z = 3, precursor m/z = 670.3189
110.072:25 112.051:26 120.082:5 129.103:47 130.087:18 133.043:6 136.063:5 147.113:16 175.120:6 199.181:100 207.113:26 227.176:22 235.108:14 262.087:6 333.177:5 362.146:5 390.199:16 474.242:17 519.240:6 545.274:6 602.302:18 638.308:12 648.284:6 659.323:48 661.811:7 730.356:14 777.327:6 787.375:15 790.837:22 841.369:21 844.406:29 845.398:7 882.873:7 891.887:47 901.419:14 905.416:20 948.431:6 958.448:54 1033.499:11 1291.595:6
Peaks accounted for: y1 at 147.113; y3 at 333.177; y4 at 390.199; y5 at 519.240; y6 at 648.284; y7 at 777.327; y8 at 905.416; y11 at 1291.595; y13++ at 790.837; y14++ at 841.369; y15++ at 891.887; y16++ at 948.431; b2 at 227.176; y1-H2O at 129.103; y1-NH3 at 130.087; y15-H2O++ at 882.873; a2 at 199.181; TC(cam) internal at 262.087; imm(C(cam)) at 133.043
Interpretation: IITTC(cam)EEEKKEEEGGEK (prob. 0.99)
PTMs: carbamidomethylation on C5
Precursor error: +2.1 ppm
Explained intensity: 51%
Bonds covered: 12 of 16
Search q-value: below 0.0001
Taxon: Neurospora crassa
Measured neutral mass: 2007.935 Da

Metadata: The specimen is from Neurospora crassa. Digestion of the proteins employed trypsin. Recorded on Q Exactive.